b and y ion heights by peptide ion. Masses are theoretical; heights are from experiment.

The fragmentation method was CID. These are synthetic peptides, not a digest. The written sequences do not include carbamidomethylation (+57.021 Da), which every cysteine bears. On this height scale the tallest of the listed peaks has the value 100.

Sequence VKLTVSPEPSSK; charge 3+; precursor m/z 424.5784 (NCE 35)
• 147.1128 = 1 = y1
• 171.1310 = 1 = b3++
• 209.6185 = 4 = y4++
• 228.1707 = 3 = b2
• 271.1891 = 2 = b5++
• 274.1397 = 1 = y5++
• 314.7050 = 20 = b6++
• 321.1768 = 1 = y3
• 322.6661 = 100 = y6++
• 341.2547 = 1 = b3
• 363.2314 = 2 = b7++
• 366.1821 = 41 = y7++
• 415.7163 = 1 = y8++
• 418.2296 = 28 = y4
• 442.3024 = 2 = b4
• 466.2402 = 1 = y9++
• 476.2791 = 1 = b9++
• 541.3708 = 17 = b5
• 547.2722 = 3 = y5
• 563.3112 = 1 = b11++
• 586.8297 = 3 = y11++
• 628.4028 = 33 = b6
• 644.3250 = 40 = y6
• 725.4556 = 1 = b7
• 731.3570 = 4 = y7
• 830.4254 = 1 = y8
• 854.4982 = 1 = b8

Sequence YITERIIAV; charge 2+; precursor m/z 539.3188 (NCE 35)
• 189.1234 = 32 = y2
• 277.1547 = 24 = b2
• 286.2000 = 1 = y5++
• 302.2074 = 6 = y3
• 332.1767 = 1 = b5++
• 350.7213 = 1 = y6++
• 378.2024 = 3 = b3
• 388.7187 = 4 = b6++
• 401.2451 = 2 = y7++
• 415.2915 = 4 = y4
• 445.2607 = 11 = b7++
• 457.7871 = 2 = y8++
• 480.7793 = 100 = b8++
• 507.2449 = 6 = b4
• 571.3926 = 4 = y5
• 663.3461 = 5 = b5
• 700.4352 = 5 = y6
• 776.4301 = 21 = b6
• 801.4828 = 87 = y7
• 889.5142 = 99 = b7
• 914.5670 = 1 = y8
• 960.5513 = 21 = b8

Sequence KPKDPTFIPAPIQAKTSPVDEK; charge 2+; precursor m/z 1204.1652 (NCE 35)
• 354.2500 = 1 = b3
• 391.1823 = 1 = y3
• 469.2769 = 12 = b4
• 490.2508 = 1 = y4
• 566.3297 = 1 = b5
• 587.3035 = 8 = y5
• 653.3819 = 1 = b12++
• 656.8590 = 1 = y12++
• 667.3774 = 1 = b6
• 674.3356 = 5 = y6
• 717.4112 = 1 = b13++
• 740.9039 = 2 = y14++
• 752.9297 = 1 = b14++
• 775.3832 = 6 = y7
• 797.4460 = 2 = y15++
• 814.4457 = 6 = b7
• 816.9772 = 1 = b15++
• 867.5011 = 1 = b16++
• 870.9802 = 1 = y16++
• 903.4782 = 4 = y8
• 911.0171 = 5 = b17++
• 921.5040 = 1 = y17++
• 927.5298 = 37 = b8
• 959.5435 = 1 = b18++
• 970.0304 = 23 = y18++
• 974.5153 = 5 = y9
• 1009.0777 = 4 = b19++
• 1024.5826 = 1 = b9
• 1027.5438 = 22 = y19++
• 1066.5912 = 100 = b20++
• 1091.5913 = 37 = y20++
• 1095.6198 = 10 = b10
• 1102.5739 = 2 = y10
• 1131.1124 = 17 = b21++
• 1140.1177 = 34 = y21++
• 1215.6580 = 1 = y11
• 1305.7566 = 4 = b12
• 1312.7107 = 12 = y12
• 1383.7478 = 2 = y13
• 1433.8151 = 3 = b13
• 1480.8005 = 69 = y14
• 1504.8522 = 4 = b14
• 1593.8846 = 9 = y15
• 1632.9471 = 5 = b15
• 1733.9949 = 2 = b16
• 1740.9530 = 2 = y16
• 1821.0269 = 6 = b17
• 1842.0007 = 1 = y17
• 1939.0535 = 43 = y18

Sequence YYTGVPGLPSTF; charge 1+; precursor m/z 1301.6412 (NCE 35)
• 428.1816 = 1 = b3
• 451.2187 = 10 = y4
• 485.2031 = 1 = b4
• 564.3028 = 2 = y5
• 584.2715 = 3 = b5
• 621.3243 = 1 = y6
• 681.3243 = 1 = b6
• 718.3770 = 100 = y7
• 738.3457 = 1 = b7
• 817.4454 = 2 = y8
• 851.4298 = 45 = b8
• 874.4669 = 2 = y9
• 948.4825 = 1 = b9
• 975.5146 = 2 = y10
• 1035.5145 = 2 = b10
• 1136.5623 = 7 = b11
• 1138.5779 = 1 = y11